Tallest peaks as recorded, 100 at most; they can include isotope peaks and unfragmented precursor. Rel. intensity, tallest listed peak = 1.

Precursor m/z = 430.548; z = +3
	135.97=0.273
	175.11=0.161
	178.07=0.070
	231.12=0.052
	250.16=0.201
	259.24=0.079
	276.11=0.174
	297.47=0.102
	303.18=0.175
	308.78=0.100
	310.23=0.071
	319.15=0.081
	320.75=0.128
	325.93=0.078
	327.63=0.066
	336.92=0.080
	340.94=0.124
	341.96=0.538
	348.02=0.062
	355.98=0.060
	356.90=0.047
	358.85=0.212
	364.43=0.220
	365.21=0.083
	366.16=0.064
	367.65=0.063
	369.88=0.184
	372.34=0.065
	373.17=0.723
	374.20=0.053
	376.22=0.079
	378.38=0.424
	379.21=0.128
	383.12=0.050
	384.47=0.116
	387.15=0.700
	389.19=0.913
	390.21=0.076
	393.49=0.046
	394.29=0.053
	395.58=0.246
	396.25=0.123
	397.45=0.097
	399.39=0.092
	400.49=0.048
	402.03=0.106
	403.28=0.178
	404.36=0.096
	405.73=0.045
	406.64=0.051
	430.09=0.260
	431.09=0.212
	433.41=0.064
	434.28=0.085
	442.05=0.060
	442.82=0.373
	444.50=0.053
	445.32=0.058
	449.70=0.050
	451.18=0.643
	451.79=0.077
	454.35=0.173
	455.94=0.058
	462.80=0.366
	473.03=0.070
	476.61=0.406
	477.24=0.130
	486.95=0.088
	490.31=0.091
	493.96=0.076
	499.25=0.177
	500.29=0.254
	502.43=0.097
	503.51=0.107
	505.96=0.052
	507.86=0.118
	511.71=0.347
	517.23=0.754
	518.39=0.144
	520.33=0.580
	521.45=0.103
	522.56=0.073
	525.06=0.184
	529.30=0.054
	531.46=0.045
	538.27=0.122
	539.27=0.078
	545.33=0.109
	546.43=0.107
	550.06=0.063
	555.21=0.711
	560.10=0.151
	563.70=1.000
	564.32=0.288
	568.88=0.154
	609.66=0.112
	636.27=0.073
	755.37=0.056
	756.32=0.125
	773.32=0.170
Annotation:
| m/z | ion |
|---|---|
| 175.11 | y1 +R |
| 276.11 | y2 +T |
| 389.19 | y3 +I |
| 517.23 | y4 +Q |
| 462.80 | y7^2 +RNH |
| 520.33 | y8^2 +D |
| 563.70 | y9^2 +S |
| 636.27 | b5 |
| 773.32 | b6 +H |
| 387.15 | b6^2 |
| 451.18 | b7^2 +Q |
| 507.86 | b8^2 +I |
| 500.29 | y4-17 |
| 378.38 | b6-18^2 |
| 390.21 | y3 13C |
| 518.39 | y4 13C |
Possible identities:
1) YSDRNHQITR | 0.99
Theoretical neutral mass: 1288.6272 Da
Backbone bonds with an ion: 8 of 9
Neutral mass: 1288.622 Da

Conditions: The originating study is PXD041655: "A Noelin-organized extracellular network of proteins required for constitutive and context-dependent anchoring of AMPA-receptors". Species listed for the study: Mus musculus and Rattus norvegicus. Proteins were subjected to digestion with trypsin. Fragmentation was carried out by CID. Fragment tolerance: 0.5 m/z.